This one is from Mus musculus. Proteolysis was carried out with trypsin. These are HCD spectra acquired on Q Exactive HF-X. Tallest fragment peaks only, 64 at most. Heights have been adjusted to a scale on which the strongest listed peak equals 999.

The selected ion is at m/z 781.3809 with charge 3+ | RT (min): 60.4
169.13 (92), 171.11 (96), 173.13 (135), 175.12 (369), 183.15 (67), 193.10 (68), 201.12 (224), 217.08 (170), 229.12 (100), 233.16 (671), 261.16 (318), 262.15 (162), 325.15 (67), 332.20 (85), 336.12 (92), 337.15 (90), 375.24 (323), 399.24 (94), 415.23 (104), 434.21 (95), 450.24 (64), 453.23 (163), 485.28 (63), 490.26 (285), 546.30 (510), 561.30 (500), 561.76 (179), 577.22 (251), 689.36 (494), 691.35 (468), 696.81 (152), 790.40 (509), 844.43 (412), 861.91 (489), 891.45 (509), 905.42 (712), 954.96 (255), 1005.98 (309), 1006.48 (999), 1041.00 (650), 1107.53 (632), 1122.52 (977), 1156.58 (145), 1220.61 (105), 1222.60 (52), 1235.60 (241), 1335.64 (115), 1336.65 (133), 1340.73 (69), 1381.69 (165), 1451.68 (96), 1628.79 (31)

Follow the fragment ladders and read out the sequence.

The precursor sits at m/z 781.3809 with charge 3+, so the neutral mass is 2341.121 Da.

The y series is read from the C-terminus and starts from water plus a proton (19.018):
y1 175.12: +156.10 = R
y2 262.15: +87.03 = S
y3 375.24: +113.09 = L/I
y4 490.26: +115.02 = D
y5 561.30: +71.04 = A
y6 689.36: +128.06 = Q
y7 790.40: +101.04 = T
y8 891.45: +101.05 = T
y9 1006.48: +115.03 = D
y10 1107.53: +101.05 = T
y11 1220.61: +113.08 = L/I
y12 1335.64: +115.03 = D
End of the y ladder to MH+: 1006.49 = residues not identified by this step

b series, N-terminal end first, starting from the mass of a proton (1.007):
b ion 399.24: +398.23 = residues not identified by this step
b ion 546.30: +147.06 = F
b ion 844.43: +298.13 = residues not identified by this step
b ion 1122.52: +278.09 = possibly D + Y, or F + M, or M + M(+15.99) (order not shown)
b ion 1235.60: +113.08 = L/I
b ion 1336.65: +101.05 = T
b ion 1451.68: +115.03 = D

Given the precursor mass, the b ion at 844.43 and the y ion at 1335.64 break bonds that are 163.07 apart: Y

Combined: (398.23 Da)F(298.13 Da)YDLTDTTQADLSR. These steps give only the mass of each gap. I and L are not distinguished.

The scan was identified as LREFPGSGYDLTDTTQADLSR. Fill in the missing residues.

The gap of 398.23 is LRE, calculated 398.228.
The gap of 298.13 is PGSG, calculated 298.128.
The whole peptide comes to 2341.119 Da, against 2341.121 measured.

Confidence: 0.99
Explained peaks:
173.13: int. LS-CO
175.12: y1
201.12: int. LS
217.08: int. TD
229.12: int. DL
262.15: y2
336.12: int. GYD
375.24: y3
399.24: b3
490.26: y4
546.30: b4
561.30: y5
561.76: b10²⁺
577.22: int. PGSGYD
689.36: y6
790.40: y7
844.43: b8
891.45: y8
1006.48: y9
1041.00: b19²⁺
1107.53: y10
1122.52: b10
1220.61: y11
1235.60: b11
1335.64: y12
1336.65: b12
1451.68: b13